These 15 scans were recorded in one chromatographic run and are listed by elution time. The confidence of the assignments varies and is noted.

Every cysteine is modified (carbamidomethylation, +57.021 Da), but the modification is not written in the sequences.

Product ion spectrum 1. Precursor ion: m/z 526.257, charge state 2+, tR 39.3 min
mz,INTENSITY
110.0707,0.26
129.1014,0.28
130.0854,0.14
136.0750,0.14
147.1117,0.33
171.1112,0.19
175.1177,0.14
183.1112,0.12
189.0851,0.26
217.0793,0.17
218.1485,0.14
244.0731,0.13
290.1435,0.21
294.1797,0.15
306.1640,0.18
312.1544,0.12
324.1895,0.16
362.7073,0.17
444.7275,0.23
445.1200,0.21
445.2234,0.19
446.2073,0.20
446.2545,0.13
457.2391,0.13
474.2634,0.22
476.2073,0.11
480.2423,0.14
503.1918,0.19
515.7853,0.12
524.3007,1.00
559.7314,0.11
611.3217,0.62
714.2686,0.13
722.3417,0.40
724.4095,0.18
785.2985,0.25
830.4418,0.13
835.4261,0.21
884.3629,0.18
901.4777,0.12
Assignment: DTLNQGEFK (confidence 99%)
Mods: none | Share of listed intensity explained: 27% | Backbone bonds with an ion: 5 of 8 | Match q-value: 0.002 | Taxon: Homo sapiens | Neutral mass: 1050.499 Da
Identified fragments:
  129.1014 y1-18
  130.0854 y1-17
  147.1117 y1
  189.0851 a2
  217.0793 b2
  294.1797 y2
  312.1544 b3-18
  457.2391 TLNQ internal
  480.2423 y4
  722.3417 y6
  835.4261 y7

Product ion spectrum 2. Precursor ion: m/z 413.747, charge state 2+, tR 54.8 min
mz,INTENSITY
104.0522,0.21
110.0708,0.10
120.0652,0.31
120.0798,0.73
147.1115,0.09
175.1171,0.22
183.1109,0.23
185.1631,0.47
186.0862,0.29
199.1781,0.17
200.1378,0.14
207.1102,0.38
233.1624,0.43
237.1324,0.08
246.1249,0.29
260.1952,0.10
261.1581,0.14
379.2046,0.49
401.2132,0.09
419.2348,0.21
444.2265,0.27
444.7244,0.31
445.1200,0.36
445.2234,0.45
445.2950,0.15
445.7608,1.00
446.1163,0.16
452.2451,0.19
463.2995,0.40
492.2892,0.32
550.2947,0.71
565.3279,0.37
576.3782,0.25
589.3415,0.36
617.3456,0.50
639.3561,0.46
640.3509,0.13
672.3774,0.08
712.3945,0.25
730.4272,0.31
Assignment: HVIILMT (confidence 55%)
Neutral mass: 825.479 Da
Identified fragments:
  104.0522 imm(M)
  110.0708 imm(H)
  120.0652 y1
  237.1324 b2
  445.2950 b4-18
  463.2995 b4
  576.3782 b5

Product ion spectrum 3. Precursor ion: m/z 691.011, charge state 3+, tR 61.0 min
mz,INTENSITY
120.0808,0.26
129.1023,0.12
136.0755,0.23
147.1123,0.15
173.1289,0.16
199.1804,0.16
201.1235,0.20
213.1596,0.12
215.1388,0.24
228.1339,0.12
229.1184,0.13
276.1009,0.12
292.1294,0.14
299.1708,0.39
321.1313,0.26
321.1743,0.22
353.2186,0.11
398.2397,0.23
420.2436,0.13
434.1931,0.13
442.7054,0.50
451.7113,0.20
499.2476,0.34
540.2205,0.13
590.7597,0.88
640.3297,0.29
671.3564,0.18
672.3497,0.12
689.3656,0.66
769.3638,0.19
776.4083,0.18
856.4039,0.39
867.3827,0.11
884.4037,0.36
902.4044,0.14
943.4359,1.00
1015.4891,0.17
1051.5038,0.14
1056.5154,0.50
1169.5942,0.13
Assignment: Q(+0.98)GARGGCITLISSEGYVSSK (confidence 80%)
Neutral mass: 2070.011 Da
Identified fragments:
  129.1023 y1-18
  136.0755 imm(Y)
  147.1123 y1
  173.1289 IS-28 internal
  201.1235 IS internal
  215.1388 IT internal
  321.1743 y3
  420.2436 y4
  442.7054 b9-18^2
  451.7113 b9^2
  499.2476 b10-18^2
  640.3297 y6
  769.3638 y7
  856.4039 y8
  884.4037 b9-18
  902.4044 b9
  943.4359 y9
  1015.4891 b10
  1056.5154 y10
  1169.5942 y11

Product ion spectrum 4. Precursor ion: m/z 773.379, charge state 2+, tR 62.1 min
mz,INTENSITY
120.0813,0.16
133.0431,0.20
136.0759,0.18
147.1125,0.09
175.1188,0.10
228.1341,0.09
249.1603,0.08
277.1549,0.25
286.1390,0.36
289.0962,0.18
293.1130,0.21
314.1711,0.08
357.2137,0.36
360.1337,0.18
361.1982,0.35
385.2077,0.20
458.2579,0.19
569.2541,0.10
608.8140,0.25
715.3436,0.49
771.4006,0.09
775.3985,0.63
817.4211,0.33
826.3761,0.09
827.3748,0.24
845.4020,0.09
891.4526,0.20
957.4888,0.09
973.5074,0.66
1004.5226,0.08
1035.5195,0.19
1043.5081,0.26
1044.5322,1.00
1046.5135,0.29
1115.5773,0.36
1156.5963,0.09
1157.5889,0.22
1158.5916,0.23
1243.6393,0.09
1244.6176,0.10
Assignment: AACQAAGVVIEDWR (confidence 99%)
Mods: only the fixed ones | Share of listed intensity explained: 36% | Backbone bonds with an ion: 7 of 13 | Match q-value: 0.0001 | Taxon: Homo sapiens | Neutral mass: 1544.743 Da
Identified fragments:
  133.0431 imm(C(cam))
  175.1188 y1
  228.1341 AGV internal
  360.1337 ACQ internal
  361.1982 y2
  817.4211 y6
  973.5074 y8
  1044.5322 y9
  1115.5773 y10
  1243.6393 y11

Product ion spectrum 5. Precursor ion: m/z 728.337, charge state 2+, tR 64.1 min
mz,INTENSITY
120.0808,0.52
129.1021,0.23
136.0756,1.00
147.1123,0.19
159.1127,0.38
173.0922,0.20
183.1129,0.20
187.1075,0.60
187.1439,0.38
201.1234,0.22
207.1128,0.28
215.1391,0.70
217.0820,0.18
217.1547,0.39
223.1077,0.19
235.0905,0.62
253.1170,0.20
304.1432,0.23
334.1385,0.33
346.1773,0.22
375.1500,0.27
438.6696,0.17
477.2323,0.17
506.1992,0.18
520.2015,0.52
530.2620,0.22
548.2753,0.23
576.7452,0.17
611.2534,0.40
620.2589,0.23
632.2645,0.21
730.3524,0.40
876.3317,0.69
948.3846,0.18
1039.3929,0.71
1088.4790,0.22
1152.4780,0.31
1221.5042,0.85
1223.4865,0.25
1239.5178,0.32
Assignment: RM(+15.99)PCAEDYLSVV (confidence 98%)
Mods: oxidation on M2 | Share of listed intensity explained: 56% | Backbone bonds with an ion: 6 of 11 | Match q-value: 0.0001 | Taxon: Homo sapiens | Neutral mass: 1454.659 Da
Identified fragments:
  136.0756 imm(Y)
  159.1127 SV-28 internal
  183.1129 LS-18 internal
  187.1075 SV internal
  201.1234 LS internal
  217.1547 y2
  304.1432 b2
  438.6696 b7^2
  520.2015 b8^2
  576.7452 b9^2
  611.2534 b10-18^2
  620.2589 b10^2
  632.2645 b5
  876.3317 b7
  1039.3929 b8
  1088.4790 b9-64
  1152.4780 b9
  1221.5042 b10-18
  1239.5178 b10

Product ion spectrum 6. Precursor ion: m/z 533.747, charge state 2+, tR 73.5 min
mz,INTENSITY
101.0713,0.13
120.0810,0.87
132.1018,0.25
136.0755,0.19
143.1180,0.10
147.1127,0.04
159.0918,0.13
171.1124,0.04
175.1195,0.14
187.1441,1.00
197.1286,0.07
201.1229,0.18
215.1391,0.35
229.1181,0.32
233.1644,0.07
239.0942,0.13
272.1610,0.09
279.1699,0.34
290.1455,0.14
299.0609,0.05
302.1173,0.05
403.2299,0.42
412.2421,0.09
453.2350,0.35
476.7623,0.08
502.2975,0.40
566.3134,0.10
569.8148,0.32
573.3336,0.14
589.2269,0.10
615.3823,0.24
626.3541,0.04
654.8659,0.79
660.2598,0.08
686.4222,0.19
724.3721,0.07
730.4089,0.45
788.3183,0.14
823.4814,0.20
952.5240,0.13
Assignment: WGTDEAQFI (confidence 75%)
Neutral mass: 1065.479 Da
Identified fragments:
  101.0713 imm(Q)
  120.0810 imm(F)
  132.1018 y1
  159.0918 imm(W)
  279.1699 y2
  589.2269 b5
  660.2598 b6
  788.3183 b7

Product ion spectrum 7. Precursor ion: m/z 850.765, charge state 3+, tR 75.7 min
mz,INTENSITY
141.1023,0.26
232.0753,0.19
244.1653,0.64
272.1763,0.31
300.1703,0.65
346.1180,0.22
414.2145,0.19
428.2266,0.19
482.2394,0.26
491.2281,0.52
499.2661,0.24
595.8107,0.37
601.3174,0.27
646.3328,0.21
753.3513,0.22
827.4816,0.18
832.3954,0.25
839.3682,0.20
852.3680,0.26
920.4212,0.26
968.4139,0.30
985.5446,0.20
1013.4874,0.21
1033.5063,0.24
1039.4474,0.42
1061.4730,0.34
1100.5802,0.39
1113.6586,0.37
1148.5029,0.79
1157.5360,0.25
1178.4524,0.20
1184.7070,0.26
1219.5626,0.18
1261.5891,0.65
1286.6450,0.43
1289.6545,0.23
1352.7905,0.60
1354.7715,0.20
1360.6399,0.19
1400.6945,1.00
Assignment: PLTGPAGSGPQNLVISDEDDLEAVR (confidence 60%)
Neutral mass: 2549.273 Da
Identified fragments:
  1061.4730 y9
  1148.5029 y10
  1261.5891 y11
  1360.6399 y12

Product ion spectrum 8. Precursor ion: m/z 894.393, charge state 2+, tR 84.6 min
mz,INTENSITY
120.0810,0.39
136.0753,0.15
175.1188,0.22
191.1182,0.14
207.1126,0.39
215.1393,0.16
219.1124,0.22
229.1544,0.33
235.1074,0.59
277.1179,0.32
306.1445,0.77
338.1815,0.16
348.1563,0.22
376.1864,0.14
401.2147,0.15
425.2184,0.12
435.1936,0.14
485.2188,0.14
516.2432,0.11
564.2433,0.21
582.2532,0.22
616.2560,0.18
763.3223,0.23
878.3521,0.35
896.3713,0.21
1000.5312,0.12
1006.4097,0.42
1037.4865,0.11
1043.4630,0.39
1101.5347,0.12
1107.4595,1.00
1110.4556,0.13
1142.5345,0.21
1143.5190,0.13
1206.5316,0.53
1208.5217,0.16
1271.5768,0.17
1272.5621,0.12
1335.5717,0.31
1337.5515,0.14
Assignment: SFAFEVTQDFMM(+15.99)YR (confidence 95%); else SFAFEVTQDFM(+15.99)MYR (confidence 5%)
The site of the modification is ambiguous.
Mods: oxidation on M12 | Share of listed intensity explained: 78% | Backbone bonds with an ion: 12 of 13 | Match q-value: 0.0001 | Taxon: Homo sapiens | Neutral mass: 1786.771 Da
Identified fragments for the first candidate:
  120.0810 imm(F)
  136.0753 imm(Y)
  175.1188 y1
  191.1182 FA-28 internal
  207.1126 a2
  219.1124 FA internal
  235.1074 b2
  277.1179 FE internal
  306.1445 b3
  338.1815 y2
  348.1563 AFE internal
  376.1864 FEV internal
  485.2188 y3
  564.2433 b5-18
  582.2532 b5
  616.2560 y4
  763.3223 y5
  878.3521 y6
  1006.4097 y7
  1043.4630 y8-64
  1107.4595 y8
  1142.5345 y9-64
  1206.5316 y9
  1271.5768 y10-64
  1335.5717 y10

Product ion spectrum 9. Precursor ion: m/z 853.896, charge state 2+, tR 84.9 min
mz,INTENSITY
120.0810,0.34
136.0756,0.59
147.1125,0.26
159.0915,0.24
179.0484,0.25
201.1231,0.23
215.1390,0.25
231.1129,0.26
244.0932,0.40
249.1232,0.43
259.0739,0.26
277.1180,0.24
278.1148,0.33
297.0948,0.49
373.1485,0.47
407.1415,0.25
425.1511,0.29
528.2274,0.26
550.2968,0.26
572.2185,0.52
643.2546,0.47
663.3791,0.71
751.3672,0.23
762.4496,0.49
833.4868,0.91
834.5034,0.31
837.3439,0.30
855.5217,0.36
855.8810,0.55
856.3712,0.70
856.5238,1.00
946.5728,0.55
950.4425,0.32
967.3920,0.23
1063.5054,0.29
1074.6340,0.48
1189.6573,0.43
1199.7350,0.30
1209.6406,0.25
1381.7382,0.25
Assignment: NYISQYSEIAIQM(+15.99)M (confidence 50%); else NYISQYSEIAIQMM(+15.99) (confidence 5%)
The site of the modification is ambiguous.
Neutral mass: 1705.777 Da
Identified fragments for the first candidate:
  136.0756 imm(Y)
  278.1148 b2
  297.0948 y2
  407.1415 y3-18
  425.1511 y3
  856.3712 b7

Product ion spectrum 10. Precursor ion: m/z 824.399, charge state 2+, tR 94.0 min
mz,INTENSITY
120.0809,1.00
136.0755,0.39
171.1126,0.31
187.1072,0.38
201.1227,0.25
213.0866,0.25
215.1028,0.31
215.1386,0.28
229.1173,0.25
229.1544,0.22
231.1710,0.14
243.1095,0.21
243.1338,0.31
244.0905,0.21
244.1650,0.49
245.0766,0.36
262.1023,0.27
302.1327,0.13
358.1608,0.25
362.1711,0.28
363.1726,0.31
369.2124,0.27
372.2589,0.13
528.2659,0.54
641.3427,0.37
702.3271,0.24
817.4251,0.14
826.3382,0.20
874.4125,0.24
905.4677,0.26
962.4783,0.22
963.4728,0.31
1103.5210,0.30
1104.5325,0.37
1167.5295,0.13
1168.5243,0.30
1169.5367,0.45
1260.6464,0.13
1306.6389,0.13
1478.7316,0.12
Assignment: AVIDEIFQGLDANQD (confidence 75%)
Neutral mass: 1646.783 Da
Identified fragments:
  120.0809 imm(F)
  171.1126 b2
  244.0905 y2-18
  245.0766 y2-17
  262.1023 y2
  358.1608 IDE internal
  528.2659 b5
  641.3427 b6
  1103.5210 y10-17
  1104.5325 y10-17 13C

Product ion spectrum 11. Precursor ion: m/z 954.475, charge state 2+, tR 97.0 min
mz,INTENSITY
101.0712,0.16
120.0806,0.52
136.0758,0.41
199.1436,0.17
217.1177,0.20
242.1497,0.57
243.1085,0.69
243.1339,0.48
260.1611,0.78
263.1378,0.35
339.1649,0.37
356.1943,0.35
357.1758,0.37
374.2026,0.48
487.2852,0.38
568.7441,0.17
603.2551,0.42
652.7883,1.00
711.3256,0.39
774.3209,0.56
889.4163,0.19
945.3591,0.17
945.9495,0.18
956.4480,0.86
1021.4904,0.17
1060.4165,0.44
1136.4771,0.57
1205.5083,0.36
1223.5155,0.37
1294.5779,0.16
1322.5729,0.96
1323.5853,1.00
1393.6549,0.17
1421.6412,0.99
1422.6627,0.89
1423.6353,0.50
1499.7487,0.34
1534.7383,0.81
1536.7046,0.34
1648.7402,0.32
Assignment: RMPCAEDYLSVVLNQL (confidence 90%)
Mods: only the fixed ones | Share of listed intensity explained: 67% | Backbone bonds with an ion: 6 of 15 | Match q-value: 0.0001 | Taxon: Homo sapiens | Neutral mass: 1906.935 Da
Identified fragments:
  101.0712 imm(Q)
  136.0758 imm(Y)
  199.1436 VV internal
  242.1497 y2-18
  243.1085 NQ internal
  243.1339 y2-17
  260.1611 y2
  356.1943 y3-18
  357.1758 y3-17
  374.2026 y3
  487.2852 y4
  568.7441 b9^2
  603.2551 b10-18^2
  652.7883 b11-18^2
  711.3256 b12^2
  945.9495 p-17^2
  1136.4771 b9
  1205.5083 b10-18
  1223.5155 b10
  1294.5779 a11
  1322.5729 b11
  1323.5853 b11 13C
  1393.6549 a12
  1421.6412 b12
  1534.7383 b13

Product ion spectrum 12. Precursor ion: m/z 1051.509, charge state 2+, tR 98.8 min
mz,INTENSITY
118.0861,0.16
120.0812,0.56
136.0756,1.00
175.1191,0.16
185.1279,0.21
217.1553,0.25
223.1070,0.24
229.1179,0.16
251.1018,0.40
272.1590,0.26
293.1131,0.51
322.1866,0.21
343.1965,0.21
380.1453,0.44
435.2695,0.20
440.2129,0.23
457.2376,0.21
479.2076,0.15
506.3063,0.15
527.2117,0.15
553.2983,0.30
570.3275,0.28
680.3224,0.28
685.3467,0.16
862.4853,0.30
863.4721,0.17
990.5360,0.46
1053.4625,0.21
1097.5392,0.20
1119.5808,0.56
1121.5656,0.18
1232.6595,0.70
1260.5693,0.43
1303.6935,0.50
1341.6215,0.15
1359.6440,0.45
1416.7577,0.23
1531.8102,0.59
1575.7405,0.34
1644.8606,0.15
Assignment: IAVDGPFGTASEDVFSYEVV (confidence 85%)
Mods: none | Share of listed intensity explained: 35% | Backbone bonds with an ion: 6 of 19 | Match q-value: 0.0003 | Taxon: Homo sapiens | Neutral mass: 2101.003 Da
Identified fragments:
  118.0861 y1
  120.0812 imm(F)
  136.0756 imm(Y)
  185.1279 b2
  217.1553 y2
  380.1453 SYE internal
  527.2117 FSYE internal
  553.2983 b6
  1260.5693 b13
  1341.6215 b14-18
  1359.6440 b14
  1575.7405 b16-18

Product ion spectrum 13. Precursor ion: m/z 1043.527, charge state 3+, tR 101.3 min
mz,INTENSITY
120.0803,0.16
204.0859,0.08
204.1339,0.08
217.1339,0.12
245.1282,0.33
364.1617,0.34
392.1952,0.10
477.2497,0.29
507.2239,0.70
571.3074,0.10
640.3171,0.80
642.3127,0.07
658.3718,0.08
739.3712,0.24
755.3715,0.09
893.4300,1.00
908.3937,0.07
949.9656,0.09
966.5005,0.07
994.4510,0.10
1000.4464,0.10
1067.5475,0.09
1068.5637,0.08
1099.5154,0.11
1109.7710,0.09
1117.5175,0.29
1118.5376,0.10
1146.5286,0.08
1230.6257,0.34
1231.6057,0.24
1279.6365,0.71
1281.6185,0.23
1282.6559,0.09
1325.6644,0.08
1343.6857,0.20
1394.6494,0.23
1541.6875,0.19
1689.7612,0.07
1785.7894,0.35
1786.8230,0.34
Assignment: SLQELDTSSGVLLPFFDPDTNIVYLCGK (confidence 90%)
Mods: only the fixed ones | Share of listed intensity explained: 74% | Backbone bonds with an ion: 13 of 27 | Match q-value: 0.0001 | Taxon: Homo sapiens | Neutral mass: 3127.559 Da
Identified fragments:
  120.0803 imm(F)
  204.1339 y2
  217.1339 PF-28 internal
  245.1282 PF internal
  364.1617 y3
  392.1952 PFF internal
  477.2497 y4
  507.2239 PFFD internal
  571.3074 b5
  640.3171 y5
  739.3712 y6
  893.4300 y15^2
  949.9656 y16^2
  966.5005 y8
  1000.4464 b10-18
  1067.5475 y9
  1099.5154 b11-18
  1117.5175 b11
  1230.6257 b12
  1279.6365 y11
  1325.6644 b13-18
  1343.6857 b13
  1394.6494 y12

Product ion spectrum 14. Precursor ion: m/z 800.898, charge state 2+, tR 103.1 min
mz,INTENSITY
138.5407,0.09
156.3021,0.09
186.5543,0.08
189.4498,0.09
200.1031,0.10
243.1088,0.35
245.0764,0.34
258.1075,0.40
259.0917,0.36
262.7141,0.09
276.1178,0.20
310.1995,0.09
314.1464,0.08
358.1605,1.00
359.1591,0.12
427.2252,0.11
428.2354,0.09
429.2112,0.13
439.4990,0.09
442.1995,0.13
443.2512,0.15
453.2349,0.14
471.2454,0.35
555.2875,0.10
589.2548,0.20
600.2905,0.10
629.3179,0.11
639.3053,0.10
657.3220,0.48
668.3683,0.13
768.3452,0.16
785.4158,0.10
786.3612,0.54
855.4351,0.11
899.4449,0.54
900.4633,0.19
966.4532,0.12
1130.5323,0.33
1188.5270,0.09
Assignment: EDLIWELLNQAQE (confidence 99%)
Mods: none | Share of listed intensity explained: 77% | Backbone bonds with an ion: 8 of 12 | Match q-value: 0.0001 | Taxon: Homo sapiens | Neutral mass: 1599.781 Da
Identified fragments:
  200.1031 QA internal
  243.1088 NQ internal
  245.0764 b2
  258.1075 y2-18
  259.0917 y2-17
  276.1178 y2
  314.1464 NQA internal
  358.1605 b3
  427.2252 LNQA internal
  429.2112 IWE internal
  442.1995 NQAQ internal
  443.2512 a4
  453.2349 b4-18
  471.2454 b4
  589.2548 y5
  639.3053 b5-18
  657.3220 b5
  768.3452 b6-18
  786.3612 b6
  899.4449 b7
  1130.5323 y9

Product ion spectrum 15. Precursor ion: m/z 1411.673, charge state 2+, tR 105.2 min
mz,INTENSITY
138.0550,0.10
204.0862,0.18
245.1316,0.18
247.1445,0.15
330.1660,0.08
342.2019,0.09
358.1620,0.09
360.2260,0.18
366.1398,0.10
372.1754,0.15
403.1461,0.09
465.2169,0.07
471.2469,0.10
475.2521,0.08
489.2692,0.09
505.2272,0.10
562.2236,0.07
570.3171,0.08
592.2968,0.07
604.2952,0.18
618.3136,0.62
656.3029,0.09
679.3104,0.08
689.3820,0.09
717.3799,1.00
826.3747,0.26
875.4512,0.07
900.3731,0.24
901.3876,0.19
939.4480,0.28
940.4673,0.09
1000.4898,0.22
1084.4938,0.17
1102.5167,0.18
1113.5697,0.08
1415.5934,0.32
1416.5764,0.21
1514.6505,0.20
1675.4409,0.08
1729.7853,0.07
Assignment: FVIEEVPGELMQEDLATDDVMLLDT (confidence 90%)
Mods: none | Share of listed intensity explained: 45% | Backbone bonds with an ion: 8 of 24 | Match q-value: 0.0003 | Neutral mass: 2821.331 Da
Identified fragments:
  247.1445 b2
  330.1660 y3-18
  342.2019 VIE internal
  358.1620 EEV internal
  360.2260 b3
  372.1754 IEE internal
  403.1461 ATDD internal
  489.2692 b4
  592.2968 y5
  618.3136 b5
  656.3029 PGELMQ internal
  689.3820 a6
  717.3799 b6
  1000.4898 b9
  1113.5697 b10

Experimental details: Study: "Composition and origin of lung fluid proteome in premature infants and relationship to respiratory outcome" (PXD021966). The origin of the sample is Homo sapiens. Global proteomics of tracheal aspirate and plasma from intubated extremely premature infants with lung injury, to find the composition and origin of lung fluid proteins and candidate biomarkers of later respiratory outcome. This deposit contains tracheal aspirate and plasma runs from different infants. Sample details: material: tracheal aspirate; clinical group: intubated premature infant with lung injury. Digest: trypsin. Acquisition details: instrument Q Exactive, fragmentation HCD.